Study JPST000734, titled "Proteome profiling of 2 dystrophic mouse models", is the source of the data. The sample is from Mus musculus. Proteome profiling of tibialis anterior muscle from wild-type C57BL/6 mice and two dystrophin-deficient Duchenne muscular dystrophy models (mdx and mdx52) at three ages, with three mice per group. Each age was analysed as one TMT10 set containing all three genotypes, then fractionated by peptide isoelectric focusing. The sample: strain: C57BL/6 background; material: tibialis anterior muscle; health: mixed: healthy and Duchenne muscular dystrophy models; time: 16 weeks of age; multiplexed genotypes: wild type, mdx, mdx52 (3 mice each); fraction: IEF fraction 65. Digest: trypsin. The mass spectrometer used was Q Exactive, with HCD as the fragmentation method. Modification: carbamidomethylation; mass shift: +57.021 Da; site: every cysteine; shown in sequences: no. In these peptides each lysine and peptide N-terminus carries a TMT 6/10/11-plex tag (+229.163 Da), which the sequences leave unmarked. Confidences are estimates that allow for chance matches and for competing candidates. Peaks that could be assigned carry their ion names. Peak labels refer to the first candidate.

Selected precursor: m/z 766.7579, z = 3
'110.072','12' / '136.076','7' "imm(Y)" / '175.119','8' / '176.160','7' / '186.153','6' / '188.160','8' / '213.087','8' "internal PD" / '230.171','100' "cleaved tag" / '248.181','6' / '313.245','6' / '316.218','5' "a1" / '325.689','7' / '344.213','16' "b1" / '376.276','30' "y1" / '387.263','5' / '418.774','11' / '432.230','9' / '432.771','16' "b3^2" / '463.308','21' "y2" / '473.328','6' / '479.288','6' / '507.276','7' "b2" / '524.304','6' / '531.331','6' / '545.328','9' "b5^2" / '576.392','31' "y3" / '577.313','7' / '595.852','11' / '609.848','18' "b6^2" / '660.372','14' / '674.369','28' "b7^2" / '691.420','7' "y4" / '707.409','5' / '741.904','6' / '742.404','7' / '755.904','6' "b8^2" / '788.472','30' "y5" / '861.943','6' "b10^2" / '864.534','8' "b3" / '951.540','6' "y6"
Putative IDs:
  NYKPQEEYPDLSK (0.99)
PTMs: only the fixed ones; Molecular formula: C96[13C]12H167N20[15N]3O31; Precursor mass error: +0.3 ppm; Intensity explained: 70%; Bonds covered: 11 of 12; Protein: Creatine kinase M-type (Ckm, P07310); Residues: 13-25; Termini: one end was not made by the enzyme